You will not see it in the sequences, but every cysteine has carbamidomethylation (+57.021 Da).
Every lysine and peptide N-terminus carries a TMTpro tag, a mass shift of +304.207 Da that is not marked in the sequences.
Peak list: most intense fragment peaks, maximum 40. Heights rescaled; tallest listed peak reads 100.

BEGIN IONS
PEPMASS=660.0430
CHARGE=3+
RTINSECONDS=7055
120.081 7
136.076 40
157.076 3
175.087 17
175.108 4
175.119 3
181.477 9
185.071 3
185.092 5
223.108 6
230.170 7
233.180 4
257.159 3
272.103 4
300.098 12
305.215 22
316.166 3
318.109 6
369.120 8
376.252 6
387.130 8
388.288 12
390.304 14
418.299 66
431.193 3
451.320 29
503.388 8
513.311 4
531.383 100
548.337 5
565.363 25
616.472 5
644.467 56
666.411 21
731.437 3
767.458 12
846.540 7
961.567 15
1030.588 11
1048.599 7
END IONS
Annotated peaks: 136.076 imm(Y); 305.215 intact tag; 316.166 internal IW(ox); 318.109 internal W(ox)D; 390.304 a1; 418.299 b1; 431.193 internal IW(ox)D; 451.320 y1; 503.388 a2; 531.383 b2; 548.337 y2-NH3; 565.363 y2; 616.472 a3; 644.467 b3; 666.411 y3; 767.458 y4; 846.540 b4; 961.567 b5; 1030.588 b6-H2O; 1048.599 b6
Call: LIIW(ox)DSYTTNK, highly likely, 90%
Mods: oxidation on W4
Formula: C79[13C]14H146N16[15N]4O26
Monoisotopic mass: 1977.1068 Da
Cleavages seen: 10 of 10

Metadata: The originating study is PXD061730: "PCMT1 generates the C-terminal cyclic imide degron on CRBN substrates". The study's record names Homo sapiens and Mus musculus. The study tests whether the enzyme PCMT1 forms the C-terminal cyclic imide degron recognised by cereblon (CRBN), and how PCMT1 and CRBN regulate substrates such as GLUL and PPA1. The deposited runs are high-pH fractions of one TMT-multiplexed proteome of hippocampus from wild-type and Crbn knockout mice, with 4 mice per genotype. Urea lysis, reduction and alkylation, methanol-chloroform precipitation, Lys-C/trypsin digestion, TMTpro 16-plex labelling, high-pH reverse-phase fractionation into 20 pooled fractions, LC-MS/MS on an Orbitrap Eclipse. Sample conditions: run type: fraction series; material: hippocampus; tmt channels: wild type and Crbn knockout mice (4 each); fraction: 7. Digestion enzyme: trypsin. MS/MS on Orbitrap Eclipse, fragmentation by HCD.